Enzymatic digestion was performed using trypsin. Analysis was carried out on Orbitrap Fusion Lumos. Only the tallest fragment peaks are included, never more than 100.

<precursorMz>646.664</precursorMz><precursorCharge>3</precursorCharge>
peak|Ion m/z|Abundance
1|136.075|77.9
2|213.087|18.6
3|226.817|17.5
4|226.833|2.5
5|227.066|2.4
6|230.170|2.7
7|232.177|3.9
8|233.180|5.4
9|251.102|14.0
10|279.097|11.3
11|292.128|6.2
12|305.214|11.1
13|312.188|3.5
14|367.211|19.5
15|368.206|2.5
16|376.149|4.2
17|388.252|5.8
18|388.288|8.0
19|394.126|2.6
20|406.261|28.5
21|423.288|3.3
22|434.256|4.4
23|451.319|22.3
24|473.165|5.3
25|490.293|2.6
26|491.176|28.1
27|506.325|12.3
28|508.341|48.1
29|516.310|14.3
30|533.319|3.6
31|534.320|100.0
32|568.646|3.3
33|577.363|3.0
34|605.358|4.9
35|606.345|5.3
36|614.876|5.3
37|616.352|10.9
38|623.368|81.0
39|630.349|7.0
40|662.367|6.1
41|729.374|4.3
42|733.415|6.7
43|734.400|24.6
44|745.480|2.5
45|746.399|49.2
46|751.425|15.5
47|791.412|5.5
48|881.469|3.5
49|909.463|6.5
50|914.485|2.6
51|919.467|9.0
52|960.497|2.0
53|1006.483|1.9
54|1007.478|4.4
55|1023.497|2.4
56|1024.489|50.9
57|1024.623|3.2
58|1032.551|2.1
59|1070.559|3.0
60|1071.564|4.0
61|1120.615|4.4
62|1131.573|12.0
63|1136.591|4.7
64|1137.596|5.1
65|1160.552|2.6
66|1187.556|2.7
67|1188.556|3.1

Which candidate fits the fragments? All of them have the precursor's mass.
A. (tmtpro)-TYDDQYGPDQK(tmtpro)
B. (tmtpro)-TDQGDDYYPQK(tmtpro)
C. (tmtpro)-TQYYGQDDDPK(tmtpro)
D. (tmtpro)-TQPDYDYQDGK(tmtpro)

The peptide is (tmtpro)-TQPDYDYQDGK(tmtpro) (D).

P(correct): 0.99
Ion assignments:
136.075	imm Y
213.087	internal PD
251.102	internal DY-CO
279.097	internal DY
292.128	internal YQ
305.214	intact tag
312.188	y3++
367.211	y4-H2O++
376.149	internal PDY
394.126	internal DYD
406.261	b1
451.319	y1
491.176	internal PDYD
506.325	a2
508.341	y2
516.310	b2-H2O
534.320	b2
605.358	y3-H2O
606.345	y3-NH3
623.368	y3
729.374	b4-NH3
733.415	y4-H2O
734.400	y4-NH3
746.399	b4
751.425	y4
881.469	a5
909.463	b5
914.485	y5
1006.483	b6-H2O
1024.489	b6
1187.556	b7
1188.556	b7 iso1